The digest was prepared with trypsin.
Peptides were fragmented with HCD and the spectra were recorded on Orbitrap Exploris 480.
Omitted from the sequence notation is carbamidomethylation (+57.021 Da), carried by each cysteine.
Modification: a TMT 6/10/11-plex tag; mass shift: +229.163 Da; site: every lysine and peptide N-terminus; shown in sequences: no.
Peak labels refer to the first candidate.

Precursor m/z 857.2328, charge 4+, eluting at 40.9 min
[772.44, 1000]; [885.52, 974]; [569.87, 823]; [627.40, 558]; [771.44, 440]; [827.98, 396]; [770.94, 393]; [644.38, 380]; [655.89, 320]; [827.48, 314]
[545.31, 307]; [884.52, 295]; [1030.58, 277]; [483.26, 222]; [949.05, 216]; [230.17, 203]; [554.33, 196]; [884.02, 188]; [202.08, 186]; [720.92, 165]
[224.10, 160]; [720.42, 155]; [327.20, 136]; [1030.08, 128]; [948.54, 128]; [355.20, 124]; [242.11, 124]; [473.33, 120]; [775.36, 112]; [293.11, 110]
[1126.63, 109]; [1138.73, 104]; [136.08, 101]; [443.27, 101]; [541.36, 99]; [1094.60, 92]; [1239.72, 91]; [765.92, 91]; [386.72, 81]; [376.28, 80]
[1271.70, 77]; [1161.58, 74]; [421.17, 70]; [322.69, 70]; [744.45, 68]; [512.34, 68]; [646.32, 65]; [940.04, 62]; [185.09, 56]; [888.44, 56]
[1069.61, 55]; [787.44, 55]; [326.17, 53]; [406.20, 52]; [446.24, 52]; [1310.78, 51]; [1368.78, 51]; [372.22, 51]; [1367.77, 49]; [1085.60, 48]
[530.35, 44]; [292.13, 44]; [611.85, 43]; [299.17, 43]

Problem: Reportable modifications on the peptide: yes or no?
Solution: No, there is none to report.

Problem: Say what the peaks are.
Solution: 376.28 [y1 +K]; 473.33 [y2 +P]; 530.35 [y3 +G]; 627.40 [y4 +P]; 541.36 [y6^2 +PK]; 1138.73 [y7 +G]; 569.87 [y7^2]; 1310.78 [y9 +GD]; 655.89 [y9^2]; 720.42 [y10^2 +E]; 770.94 [y11^2 +T]; 827.48 [y12^2 +I]; 884.02 [y13^2 +I]; 948.54 [y14^2 +E]; 1030.08 [y15^2 +Y]; 446.24 [b2 +ES]; 545.31 [b3 +V]; 644.38 [b4 +V]; 772.44 [b5 +Q]; 885.52 [b6 +L]; 1069.61 [b8 +PS]; 1126.63 [b9 +G]; 1239.72 [b10 +L]; 1367.77 [b11 +Q]; 512.34 [y3-18]; 940.04 [y14-17^2]; 1085.60 [y16-17^2]; 744.45 [a5]; 185.09 [internal-PS]; 224.10 [internal-PSG-18]; 242.11 [internal-PSG]; 292.13 [internal-QY]; 293.11 [internal-YE]; 299.17 [internal-GLQ]; 327.20 [internal-VVQ]; 355.20 [internal-LPSG]; 406.20 [internal-YEI]; 421.17 [internal-QYE]; 483.26 [internal-PSGLQ]; 646.32 [internal-PSGLQY]; 136.08 [imm. Y]; 230.17 [cleaved tag]; 720.92 [y10^2+i]; 771.44 [y11^2+i]; 827.98 [y12^2+i]; 884.52 [y13^2+i]; 949.05 [y14^2+i]; 1030.58 [y15^2+i]; 1368.78 [b11+i]

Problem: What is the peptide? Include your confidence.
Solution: ESVVQLPSGLQYEIITEGDGPKPGPK (0.99)

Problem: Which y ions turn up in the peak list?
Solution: y1, y2, y3, y4, y6, y7, y9, y10, y11, y12, y13, y14 and y15.

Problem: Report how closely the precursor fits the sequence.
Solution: From the calculated m/z, 857.2338, an error of -1.2 ppm follows.

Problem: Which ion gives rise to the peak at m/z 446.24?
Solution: The signal at m/z 446.24 is annotated b2: the first 2 residues (ES), charge 1+.

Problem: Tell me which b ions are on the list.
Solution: b2, b3, b4, b5, b6, b8, b9, b10 and b11.